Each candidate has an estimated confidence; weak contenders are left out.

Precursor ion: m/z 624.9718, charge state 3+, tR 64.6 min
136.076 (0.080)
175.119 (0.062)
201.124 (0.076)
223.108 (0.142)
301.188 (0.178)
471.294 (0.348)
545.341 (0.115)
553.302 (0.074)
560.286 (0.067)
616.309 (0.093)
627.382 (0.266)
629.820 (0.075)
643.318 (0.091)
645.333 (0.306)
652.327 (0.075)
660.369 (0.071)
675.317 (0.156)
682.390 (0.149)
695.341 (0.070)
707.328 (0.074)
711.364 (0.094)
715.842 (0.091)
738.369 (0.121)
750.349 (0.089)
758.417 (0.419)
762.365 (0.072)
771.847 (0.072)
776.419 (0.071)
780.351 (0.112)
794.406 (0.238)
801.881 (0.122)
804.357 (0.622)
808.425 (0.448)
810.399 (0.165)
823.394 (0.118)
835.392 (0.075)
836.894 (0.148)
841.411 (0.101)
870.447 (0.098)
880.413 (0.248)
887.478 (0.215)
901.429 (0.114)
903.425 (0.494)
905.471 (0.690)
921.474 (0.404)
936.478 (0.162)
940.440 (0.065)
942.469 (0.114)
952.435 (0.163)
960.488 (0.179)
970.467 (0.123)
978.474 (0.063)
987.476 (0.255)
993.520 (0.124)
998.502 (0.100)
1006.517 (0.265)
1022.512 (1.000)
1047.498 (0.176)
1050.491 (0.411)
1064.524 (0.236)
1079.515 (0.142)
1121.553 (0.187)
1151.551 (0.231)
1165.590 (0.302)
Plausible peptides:
- LSLEGDHS(+27.99)TPPSAYGSVK, probability 90%
Modified residues: formylation on S8
Molecular formula: C81H125N21O30
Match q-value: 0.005
Neutral mass: 1871.894 Da
Order not fixed by the main ion series: G5-H7, S12-A13, Y14-K18
Explained peaks: 553.302 y5; 711.364 y7 +SA; 808.425 y8 +P; 905.471 y9 +P; 1006.517 y10 +T; 1121.553 y11 +S(+27.99); 715.842 y14(2+) +GDH; 780.351 y15(2+) +E; 836.894 y16(2+) +L; 880.413 y17(2+) +S; 201.124 b2 +LS; 887.478 y9-18; 707.328 y14-17(2+); 771.847 y15-17(2+); 136.076 Y immonium

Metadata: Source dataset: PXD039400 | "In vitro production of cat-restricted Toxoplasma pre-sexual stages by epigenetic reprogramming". The study covers Homo sapiens and Toxoplasma gondii RH. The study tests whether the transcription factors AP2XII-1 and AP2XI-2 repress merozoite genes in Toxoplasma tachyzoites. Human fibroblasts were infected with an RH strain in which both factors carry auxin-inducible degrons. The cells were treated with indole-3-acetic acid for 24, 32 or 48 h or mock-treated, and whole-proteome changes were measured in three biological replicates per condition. Experimental condition: strain: RH AP2XII-1 mAID / AP2XI-2 mAID; material: infected human foreskin fibroblast cells; genotype: AP2XII-1 and AP2XI-2 conditional double knockdown (auxin-inducible degron); treatment: indole-3-acetic acid (AP2 depletion); time: 48 h; medium: DMEM with 10% fetal bovine serum. The proteins underwent trypsin digestion. Instrument for these spectra: Q Exactive HF.